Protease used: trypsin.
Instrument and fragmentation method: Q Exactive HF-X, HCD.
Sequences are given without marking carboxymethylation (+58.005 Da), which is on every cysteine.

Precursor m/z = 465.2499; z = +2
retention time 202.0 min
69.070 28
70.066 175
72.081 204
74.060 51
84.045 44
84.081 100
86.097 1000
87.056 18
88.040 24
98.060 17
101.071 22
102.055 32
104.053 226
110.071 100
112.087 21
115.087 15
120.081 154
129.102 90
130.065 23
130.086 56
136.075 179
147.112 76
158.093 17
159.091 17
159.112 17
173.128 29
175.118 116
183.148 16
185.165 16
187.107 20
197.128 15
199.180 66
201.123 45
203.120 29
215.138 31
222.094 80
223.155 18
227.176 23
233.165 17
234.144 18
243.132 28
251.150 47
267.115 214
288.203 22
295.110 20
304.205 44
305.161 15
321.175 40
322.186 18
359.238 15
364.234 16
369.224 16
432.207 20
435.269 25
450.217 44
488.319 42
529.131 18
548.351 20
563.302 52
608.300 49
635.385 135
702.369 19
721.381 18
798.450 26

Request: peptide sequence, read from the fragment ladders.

A neutral mass of 928.485 Da follows from the precursor at m/z 465.2499 with charge 2+.

y ladder from the C-terminus, baseline water + proton = 19.018:
y1 175.118: +156.100 = R
y2 322.186: +147.068 = F
y3 435.269: +113.083 = L/I
y4 548.351: +113.082 = L/I
y5 635.385: +87.034 = S
y6 798.450: +163.065 = Y
Gap between the last y ion and the whole peptide (MH+): 131.04 = M

Record: peptide MYSLLFR, matched; mass 928.484 Da, calculated. The masses do not tell L from I, so that choice is not read from the ladders.

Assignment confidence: 99%
Fragment assignments:
y1: 175.12
y2: 322.19
y3: 435.27
y4: 548.35
y5: 635.39
y6: 798.45
b2: 295.11
y1-NH3: 158.09
y2-NH3: 305.16
a2: 267.12
internal-SL-CO: 173.13
internal-LL-CO: 199.18
internal-SL: 201.12
internal-LL: 227.18
Imm-L/I: 86.10
Imm-M: 104.05
Imm-R-NH3: 112.09
Imm-F: 120.08
Imm-Y: 136.08